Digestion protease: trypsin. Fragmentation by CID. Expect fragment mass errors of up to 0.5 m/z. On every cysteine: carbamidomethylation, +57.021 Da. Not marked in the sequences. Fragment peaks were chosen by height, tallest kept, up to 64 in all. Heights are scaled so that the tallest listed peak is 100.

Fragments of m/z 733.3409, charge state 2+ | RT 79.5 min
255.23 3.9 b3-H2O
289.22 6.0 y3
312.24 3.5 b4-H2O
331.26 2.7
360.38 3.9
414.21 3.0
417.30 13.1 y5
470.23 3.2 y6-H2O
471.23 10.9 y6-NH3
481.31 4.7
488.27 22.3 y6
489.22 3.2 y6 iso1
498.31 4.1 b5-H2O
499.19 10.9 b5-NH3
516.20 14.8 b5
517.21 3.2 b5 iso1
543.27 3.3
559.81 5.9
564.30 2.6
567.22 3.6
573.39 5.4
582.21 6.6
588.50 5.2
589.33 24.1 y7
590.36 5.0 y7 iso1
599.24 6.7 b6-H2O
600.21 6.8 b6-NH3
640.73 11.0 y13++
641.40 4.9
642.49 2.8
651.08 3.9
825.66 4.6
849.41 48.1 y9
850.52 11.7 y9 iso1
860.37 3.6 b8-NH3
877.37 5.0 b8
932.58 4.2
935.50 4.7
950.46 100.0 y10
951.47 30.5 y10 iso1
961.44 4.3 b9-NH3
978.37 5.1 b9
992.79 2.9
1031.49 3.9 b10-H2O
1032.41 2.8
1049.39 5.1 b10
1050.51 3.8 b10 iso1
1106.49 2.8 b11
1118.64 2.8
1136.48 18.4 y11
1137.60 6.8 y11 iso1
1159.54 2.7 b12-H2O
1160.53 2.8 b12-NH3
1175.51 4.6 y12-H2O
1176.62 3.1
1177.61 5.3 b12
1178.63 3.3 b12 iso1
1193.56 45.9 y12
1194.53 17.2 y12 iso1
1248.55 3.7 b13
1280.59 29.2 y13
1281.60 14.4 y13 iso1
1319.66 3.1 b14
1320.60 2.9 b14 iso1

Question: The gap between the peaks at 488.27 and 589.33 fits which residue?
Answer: A residue mass of 101.05, that of threonine (T), matches the observed gap of 101.06.

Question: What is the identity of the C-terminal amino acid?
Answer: Lysine, i.e. K.

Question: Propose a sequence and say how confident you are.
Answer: NASGWTEMTAGAAAK, probability 99%

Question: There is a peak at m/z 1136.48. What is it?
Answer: m/z 1136.48 is due to y11, that is, the last 11 residues (WTEMTAGAAAK), charge 1+.